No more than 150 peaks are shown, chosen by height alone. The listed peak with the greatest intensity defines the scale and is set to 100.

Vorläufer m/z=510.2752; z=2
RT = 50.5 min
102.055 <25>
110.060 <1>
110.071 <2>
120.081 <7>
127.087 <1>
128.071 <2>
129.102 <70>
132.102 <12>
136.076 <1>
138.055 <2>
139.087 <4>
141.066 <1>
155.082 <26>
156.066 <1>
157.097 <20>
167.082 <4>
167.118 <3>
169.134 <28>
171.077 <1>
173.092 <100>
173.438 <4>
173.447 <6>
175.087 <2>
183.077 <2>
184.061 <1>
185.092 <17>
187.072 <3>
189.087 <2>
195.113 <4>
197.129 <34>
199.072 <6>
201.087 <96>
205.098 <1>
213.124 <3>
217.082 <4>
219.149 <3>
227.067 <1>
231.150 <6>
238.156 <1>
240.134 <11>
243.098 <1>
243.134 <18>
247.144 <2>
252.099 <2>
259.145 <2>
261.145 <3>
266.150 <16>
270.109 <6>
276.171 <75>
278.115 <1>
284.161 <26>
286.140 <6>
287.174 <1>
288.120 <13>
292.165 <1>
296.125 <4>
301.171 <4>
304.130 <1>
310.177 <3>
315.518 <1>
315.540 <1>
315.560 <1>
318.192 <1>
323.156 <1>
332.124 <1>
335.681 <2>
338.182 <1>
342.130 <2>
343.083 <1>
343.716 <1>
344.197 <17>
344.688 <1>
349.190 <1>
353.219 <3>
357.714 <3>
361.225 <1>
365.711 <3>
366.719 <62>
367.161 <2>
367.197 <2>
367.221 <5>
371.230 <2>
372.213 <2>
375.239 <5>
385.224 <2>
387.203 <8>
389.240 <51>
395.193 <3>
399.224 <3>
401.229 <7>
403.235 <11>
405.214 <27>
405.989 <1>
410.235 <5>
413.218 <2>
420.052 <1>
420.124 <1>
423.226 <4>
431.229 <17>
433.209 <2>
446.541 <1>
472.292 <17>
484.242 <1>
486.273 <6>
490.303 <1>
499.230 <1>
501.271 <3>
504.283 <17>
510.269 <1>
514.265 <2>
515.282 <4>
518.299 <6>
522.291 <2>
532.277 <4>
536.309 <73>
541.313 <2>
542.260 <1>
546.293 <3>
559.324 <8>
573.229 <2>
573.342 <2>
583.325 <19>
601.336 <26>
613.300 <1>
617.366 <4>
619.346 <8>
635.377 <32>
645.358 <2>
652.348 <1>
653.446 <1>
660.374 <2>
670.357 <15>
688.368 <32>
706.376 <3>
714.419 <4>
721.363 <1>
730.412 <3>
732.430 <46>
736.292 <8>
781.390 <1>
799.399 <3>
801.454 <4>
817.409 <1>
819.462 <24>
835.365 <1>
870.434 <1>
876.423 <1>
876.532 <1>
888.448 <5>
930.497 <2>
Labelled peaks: 132.102 y1+ | 261.145 y2+ | 389.240 y3+ | 536.309 y4+ | 635.377 y5+ | 318.192 y5++ | 732.430 y6+ | 366.719 y6++ | 819.462 y7+ | 410.235 y7++ | 201.087 b2+ | 288.120 b3+ | 484.242 b5+ | 888.448 b8+ | 243.134 y2-H2O+ | 371.230 y3-H2O+ | 372.213 y3-NH3+ | 518.299 y4-H2O+ | 617.366 y5-H2O+ | 714.419 y6-H2O+ | 357.714 y6-H2O++ | 801.454 y7-H2O+ | 401.229 y7-H2O++ | 930.497 y8-H2O+ | 183.077 b2-H2O+ | 270.109 b3-H2O+ | 367.161 b4-H2O+ | 613.300 b6-H2O+ | 870.434 b8-H2O+ | 173.092 a2+ | 501.271 parent-H2O++ | 157.097 internal SP-CO | 167.082 internal SP-H2O | 169.134 internal PV-CO | 185.092 internal SP | 189.087 internal ES-CO | 197.129 internal PV | 199.072 internal ES-H2O | 217.082 internal ES | 219.149 internal VF-CO | 247.144 internal VF | 266.150 internal SPV-H2O | 276.171 internal FK | 284.161 internal SPV | 344.197 internal PVF | 375.239 internal VFK | 387.203 internal FKE-H2O | 405.214 internal FKE | 431.229 internal SPVF | 472.292 internal PVFK | 504.283 internal VFKE | 601.336 internal PVFKE | 102.055 immonium E | 120.081 immonium F | 367.221 y6++ 13C
Suggested sequence: AESPVFKEL (prob. 0.99)
Modified residues: none; Chemical formula: C47H74N10O15; Monoisotopic mass: 1018.5335 Da; Mass error: +2.3 ppm; Intensity explained: 72%; Bond coverage: 7 of 8; Source protein: Sodium-dependent phosphate transporter 2 (SLC20A2, Q08357); Taxon: Homo sapiens; Measured neutral mass: 1018.536 Da

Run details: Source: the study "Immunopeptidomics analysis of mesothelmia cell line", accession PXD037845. The biological source of the sample is Homo sapiens. The samples were not digested with a protease. Source instrument: Orbitrap Fusion.